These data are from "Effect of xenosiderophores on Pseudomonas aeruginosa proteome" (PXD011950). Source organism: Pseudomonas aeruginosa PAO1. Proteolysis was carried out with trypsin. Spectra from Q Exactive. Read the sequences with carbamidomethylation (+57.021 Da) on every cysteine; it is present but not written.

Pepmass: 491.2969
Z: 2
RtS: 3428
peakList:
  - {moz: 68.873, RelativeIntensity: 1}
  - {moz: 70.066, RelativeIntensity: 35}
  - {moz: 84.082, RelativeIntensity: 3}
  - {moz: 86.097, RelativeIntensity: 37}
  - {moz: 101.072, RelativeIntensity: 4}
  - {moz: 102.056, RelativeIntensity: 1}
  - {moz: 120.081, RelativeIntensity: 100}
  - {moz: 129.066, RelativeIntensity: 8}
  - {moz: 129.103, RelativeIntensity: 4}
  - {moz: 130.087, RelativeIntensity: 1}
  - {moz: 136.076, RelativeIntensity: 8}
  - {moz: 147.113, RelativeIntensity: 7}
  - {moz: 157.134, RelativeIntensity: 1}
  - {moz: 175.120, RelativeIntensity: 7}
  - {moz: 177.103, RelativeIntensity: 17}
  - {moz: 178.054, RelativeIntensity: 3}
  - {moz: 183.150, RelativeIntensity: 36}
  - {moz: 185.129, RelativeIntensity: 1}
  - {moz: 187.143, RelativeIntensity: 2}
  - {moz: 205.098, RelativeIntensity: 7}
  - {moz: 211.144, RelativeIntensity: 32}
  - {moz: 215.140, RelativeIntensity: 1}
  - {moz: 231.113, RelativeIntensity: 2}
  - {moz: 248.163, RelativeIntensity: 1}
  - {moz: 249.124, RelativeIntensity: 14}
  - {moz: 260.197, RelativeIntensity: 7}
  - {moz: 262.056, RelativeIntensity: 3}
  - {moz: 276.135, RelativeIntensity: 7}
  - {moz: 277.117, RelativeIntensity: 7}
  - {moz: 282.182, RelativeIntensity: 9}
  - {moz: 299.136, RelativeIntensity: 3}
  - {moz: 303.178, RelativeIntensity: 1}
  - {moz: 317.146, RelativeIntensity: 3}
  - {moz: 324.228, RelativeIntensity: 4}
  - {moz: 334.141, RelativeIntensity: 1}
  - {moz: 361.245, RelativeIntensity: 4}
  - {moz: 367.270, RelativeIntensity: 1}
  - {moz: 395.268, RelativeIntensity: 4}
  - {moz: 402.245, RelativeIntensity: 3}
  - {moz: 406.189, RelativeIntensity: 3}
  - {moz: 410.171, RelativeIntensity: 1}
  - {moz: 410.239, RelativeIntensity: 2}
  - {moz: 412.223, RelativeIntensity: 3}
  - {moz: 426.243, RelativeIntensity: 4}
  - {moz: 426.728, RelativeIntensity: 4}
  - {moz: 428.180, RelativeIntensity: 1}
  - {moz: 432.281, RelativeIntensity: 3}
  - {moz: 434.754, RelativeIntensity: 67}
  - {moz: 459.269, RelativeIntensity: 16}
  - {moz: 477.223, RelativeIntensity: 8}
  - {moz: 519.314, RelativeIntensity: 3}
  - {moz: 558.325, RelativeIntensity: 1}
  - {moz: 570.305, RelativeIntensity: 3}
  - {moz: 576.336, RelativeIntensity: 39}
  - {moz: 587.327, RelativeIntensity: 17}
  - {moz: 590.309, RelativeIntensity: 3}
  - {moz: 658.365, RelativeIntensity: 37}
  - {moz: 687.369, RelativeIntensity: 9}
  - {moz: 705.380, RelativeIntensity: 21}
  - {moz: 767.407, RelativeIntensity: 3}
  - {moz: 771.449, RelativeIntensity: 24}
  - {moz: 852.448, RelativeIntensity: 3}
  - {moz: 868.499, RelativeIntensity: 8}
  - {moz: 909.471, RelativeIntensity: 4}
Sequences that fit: {"LPLAQGVQR": 0.99}
Modified residues: none; Elemental formula: C43H76N14O12; Precursor mass error: +2.6 ppm; Matched intensity: 52%; Bond coverage: 8 of 8; From protein: Probable non-ribosomal peptide synthetase (PA2402, Q9I179); Taxon: Pseudomonas aeruginosa; Observed mass: 980.579 Da
What each peak is: 70.07 immonium P; 86.10 immonium L/I; 101.07 immonium Q; 157.13 internal LA-CO; 175.12 y(1); 183.15 a(2); 185.13 internal LA; 211.14 b(2); 282.18 internal PLA; 303.18 y(2); 324.23 b(3); 367.27 a(4); 395.27 b(4); 402.25 y(3); 410.24 internal PLAQ; 426.24 y(8)-NH3++; 434.75 y(8)++; 459.27 y(4); 570.31 y(5)-NH3; 587.33 y(5); 658.37 y(6); 771.45 y(7); 868.50 y(8)
Probable second peptide in the scan: AGFEGSATLK (2+, m/z 490.76): 129.07 b(2); 147.11 y(1); 260.20 y(2); 276.14 b(3); 361.25 y(3); 432.28 y(4); 519.31 y(5); 576.34 y(6); 705.38 y(7); 852.45 y(8); 909.47 y(9)